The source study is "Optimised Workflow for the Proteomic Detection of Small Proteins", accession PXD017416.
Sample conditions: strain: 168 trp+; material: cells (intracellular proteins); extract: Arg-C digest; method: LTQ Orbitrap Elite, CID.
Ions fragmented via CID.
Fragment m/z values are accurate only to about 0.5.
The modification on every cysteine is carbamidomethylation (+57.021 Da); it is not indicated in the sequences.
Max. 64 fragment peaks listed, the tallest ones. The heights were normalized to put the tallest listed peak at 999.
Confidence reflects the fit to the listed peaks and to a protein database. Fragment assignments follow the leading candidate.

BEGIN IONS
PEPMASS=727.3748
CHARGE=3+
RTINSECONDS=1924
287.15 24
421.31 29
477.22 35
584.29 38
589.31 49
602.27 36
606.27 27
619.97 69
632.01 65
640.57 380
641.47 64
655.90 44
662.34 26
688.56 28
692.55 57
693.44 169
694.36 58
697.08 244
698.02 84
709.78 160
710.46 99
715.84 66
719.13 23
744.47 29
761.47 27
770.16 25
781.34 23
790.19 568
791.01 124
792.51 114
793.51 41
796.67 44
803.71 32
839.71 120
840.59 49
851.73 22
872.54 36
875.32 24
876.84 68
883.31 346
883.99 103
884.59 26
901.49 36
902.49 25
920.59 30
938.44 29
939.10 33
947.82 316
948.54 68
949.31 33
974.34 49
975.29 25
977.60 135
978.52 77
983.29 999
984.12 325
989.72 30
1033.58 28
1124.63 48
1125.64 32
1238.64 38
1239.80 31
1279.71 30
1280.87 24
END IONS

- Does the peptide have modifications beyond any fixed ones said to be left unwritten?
  No.

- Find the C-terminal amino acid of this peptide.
  Arginine (R)

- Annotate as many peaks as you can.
  589.31 y5
1279.71 y11
640.57 y11²⁺
697.08 y12²⁺
790.19 y13²⁺
839.71 y14²⁺
883.31 y15²⁺
947.82 y16²⁺
983.29 y17²⁺
287.15 b3
602.27 b6
901.49 b8
584.29 b6-H2O
902.49 b8 13C
1280.87 y11 13C

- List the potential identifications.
    SQAESVWLPNHKDVLETAR (99%)

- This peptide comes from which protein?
  Pyruvate dehydrogenase E1 component subunit beta (pdhB, P21882), residues 302 to 320.

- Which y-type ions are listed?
  y5, y11, y12, y13, y14, y15, y16 and y17.

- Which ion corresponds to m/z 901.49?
  That's b8 at m/z 901.49, in other words the first 8 residues (SQAESVWL), charge 1+.

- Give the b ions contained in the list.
  b3, b6 and b8.